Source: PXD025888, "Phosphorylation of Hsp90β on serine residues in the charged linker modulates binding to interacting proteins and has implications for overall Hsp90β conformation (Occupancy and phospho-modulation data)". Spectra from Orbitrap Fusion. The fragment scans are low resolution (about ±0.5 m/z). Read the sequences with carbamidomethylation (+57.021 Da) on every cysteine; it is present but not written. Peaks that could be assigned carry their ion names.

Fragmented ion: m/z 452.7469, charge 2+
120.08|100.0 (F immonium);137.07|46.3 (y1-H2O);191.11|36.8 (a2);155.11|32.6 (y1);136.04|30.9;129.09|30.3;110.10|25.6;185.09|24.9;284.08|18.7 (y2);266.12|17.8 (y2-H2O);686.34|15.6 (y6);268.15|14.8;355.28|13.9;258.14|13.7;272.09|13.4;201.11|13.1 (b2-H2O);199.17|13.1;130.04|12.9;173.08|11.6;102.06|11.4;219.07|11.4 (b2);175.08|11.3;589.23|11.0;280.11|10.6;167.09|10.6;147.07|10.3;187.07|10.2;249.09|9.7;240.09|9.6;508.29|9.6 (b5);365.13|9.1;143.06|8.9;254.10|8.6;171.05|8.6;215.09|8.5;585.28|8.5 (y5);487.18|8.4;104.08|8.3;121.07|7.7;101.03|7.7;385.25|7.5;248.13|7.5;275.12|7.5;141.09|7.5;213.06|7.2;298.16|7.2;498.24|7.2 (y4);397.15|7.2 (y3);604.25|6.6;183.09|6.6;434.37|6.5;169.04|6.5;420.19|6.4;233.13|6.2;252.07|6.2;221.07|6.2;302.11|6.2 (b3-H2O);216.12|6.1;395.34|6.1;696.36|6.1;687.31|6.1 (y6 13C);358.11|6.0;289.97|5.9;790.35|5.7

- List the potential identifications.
  AFTSTLEK(+8)
Conf.: 99%
Next best: none close